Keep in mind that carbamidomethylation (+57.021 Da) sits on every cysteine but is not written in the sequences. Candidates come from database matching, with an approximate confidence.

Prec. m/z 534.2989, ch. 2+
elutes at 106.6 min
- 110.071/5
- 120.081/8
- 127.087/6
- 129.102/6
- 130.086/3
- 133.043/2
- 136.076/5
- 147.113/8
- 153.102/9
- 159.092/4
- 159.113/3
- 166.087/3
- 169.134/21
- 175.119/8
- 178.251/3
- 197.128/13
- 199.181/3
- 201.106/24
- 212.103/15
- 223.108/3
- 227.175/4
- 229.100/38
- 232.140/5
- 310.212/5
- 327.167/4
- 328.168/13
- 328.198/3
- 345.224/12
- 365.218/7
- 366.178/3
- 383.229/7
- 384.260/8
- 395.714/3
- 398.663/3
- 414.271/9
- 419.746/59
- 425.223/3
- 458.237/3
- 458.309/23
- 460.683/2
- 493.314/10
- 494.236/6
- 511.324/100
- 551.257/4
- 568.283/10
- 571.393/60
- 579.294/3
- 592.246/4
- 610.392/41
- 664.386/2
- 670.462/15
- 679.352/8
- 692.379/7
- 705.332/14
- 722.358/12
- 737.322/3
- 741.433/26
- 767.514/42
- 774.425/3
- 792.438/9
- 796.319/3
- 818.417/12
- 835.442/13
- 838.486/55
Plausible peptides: {"[Carbamyl]-SVPMVPPGIK": "90%"}
Chemical formula: C48H82N12O13S | Precursor error: -1.2 ppm | Backbone bonds with an ion: 6 of 9 | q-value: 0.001 | Species: Homo sapiens | Stretches of unproven order: S1-V2, P7-I9
Assignments:
147.113,y1
414.271,y4
511.324,y5
610.392,y6
741.433,y7
838.486,y8
419.746,y8²⁺
327.167,b3
129.102,y1-H2O
130.086,y1-NH3
212.103,b2-H2O
328.168,int. VPM
365.218,int. PPGI
425.223,int. PMVP
579.294,int. PMVPPG

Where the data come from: The specimen is from Homo sapiens. Spatial proteomics of human lumbar intervertebral discs from a young and an aged cadaver, sampling 11 locations (outer and inner annulus fibrosus, nucleus pulposus and transition zone) across three disc levels to build a reference proteome and describe age-related changes. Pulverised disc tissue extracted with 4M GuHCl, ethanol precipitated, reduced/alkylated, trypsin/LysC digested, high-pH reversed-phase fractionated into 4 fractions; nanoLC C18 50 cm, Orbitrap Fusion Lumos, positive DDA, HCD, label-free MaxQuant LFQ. Conditions of this sample: material: intervertebral disc; extract: 4M guanidine hydrochloride extract, tryptic peptides; fraction: high pH reversed-phase fraction 2. Digestion: trypsin. Acquisition: HCD on Orbitrap Fusion Lumos.